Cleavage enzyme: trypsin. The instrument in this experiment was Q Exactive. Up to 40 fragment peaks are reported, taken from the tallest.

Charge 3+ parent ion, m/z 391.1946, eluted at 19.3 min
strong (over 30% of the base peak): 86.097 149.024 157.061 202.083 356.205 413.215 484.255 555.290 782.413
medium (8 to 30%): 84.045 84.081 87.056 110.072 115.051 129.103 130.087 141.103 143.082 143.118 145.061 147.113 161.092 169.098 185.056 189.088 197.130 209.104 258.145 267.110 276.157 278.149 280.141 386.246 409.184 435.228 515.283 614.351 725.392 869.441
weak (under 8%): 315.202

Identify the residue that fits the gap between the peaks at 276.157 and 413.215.
Gap: 137.058 | Match: histidine (H) | Residue mass: 137.059

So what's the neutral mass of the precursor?
1170.562 Da [(m/z − 1.00728) × 3].

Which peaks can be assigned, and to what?
y1 +K 147.113
y2 +E 276.157
y3 +H 413.215
y4 +A 484.255
y5 +A 555.290
y5²⁺ 278.149
y7 +GL 725.392
y8 +G 782.413
y9 +S 869.441
y9²⁺ 435.228
b2 +SN 202.083
y1-H2O 129.103
y1-NH3 130.087
y2-H2O 258.145
b2-NH3 185.056
internal-GG 115.051
internal-AA 143.082
internal-SG 145.061
internal-TS-CO 161.092
internal-TS 189.088
internal-AH 209.104
internal-HE 267.110
internal-AAH 280.141
internal-AAHE 409.184
imm(E-H2O) 84.045
imm(K-NH3) 84.081
imm(L/I) 86.097
imm(N) 87.056
imm(H) 110.072

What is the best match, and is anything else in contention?
SNTSGGLAAHEK
Match probability: 0.99

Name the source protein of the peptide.
Phenylalanine--tRNA ligase beta subunit (pheT, A0AAX2RVW6, Burkholderia cepacia), residues 758 to 769 (other genes whose proteins hold it: 1).

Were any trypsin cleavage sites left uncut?
No.

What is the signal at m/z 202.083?
For m/z 202.083, the assignment is b2: the first 2 residues (SN), charge 1+.